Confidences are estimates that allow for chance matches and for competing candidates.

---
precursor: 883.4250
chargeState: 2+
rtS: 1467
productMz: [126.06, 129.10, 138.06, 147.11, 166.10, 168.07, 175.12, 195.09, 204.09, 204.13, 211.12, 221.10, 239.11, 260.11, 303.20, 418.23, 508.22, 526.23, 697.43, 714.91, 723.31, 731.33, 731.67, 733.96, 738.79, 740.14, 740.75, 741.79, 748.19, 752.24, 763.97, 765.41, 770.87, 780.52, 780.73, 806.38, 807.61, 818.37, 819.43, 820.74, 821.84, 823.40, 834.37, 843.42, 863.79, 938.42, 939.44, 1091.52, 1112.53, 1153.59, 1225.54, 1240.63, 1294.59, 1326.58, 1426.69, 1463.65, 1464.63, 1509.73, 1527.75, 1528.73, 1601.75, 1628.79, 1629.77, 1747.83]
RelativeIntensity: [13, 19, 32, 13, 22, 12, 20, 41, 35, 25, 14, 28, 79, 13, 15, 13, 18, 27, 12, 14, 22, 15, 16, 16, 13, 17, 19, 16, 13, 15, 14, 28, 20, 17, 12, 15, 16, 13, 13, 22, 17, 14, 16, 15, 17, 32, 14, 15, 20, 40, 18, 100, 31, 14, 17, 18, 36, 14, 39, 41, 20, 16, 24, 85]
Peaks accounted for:
- y1-H2O+, 129.10
- y1+, 147.11
- y2+, 204.13
- a2+, 211.12
- b2-H2O+, 221.10
- b2+, 239.11
- y3+, 303.20
- y4+, 418.23
- b5-H2O+, 508.22
- b5+, 526.23
- y16-NH3++, 806.38
- y8+, 843.42
- y11+, 1153.59
- y12+, 1240.63
- y14+, 1426.69
- b14+, 1463.65
- y15-H2O+, 1509.73
- y15+, 1527.75
- y16+, 1628.79
Proposed peptide: HTTADSPGRPNVDDVGK [99%]
Formula: C72H116N24O28 | Calculated mass: 1764.8391 Da | Precursor error: -2.1 ppm | Share of listed intensity explained: 36% | Order not shown by the fragments: A4-D5, P7-R9, P10-D13

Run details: This one is from Schistosoma mansoni. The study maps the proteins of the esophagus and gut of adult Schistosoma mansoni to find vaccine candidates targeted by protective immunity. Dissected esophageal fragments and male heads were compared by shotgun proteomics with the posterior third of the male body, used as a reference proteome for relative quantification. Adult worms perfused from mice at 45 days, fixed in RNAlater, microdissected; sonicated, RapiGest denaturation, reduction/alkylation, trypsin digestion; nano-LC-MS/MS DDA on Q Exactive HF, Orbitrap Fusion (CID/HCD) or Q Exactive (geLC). The sample: material: male posterior third (back end); time: adult, 45 days after mouse infection; sex: male. The digestion used trypsin.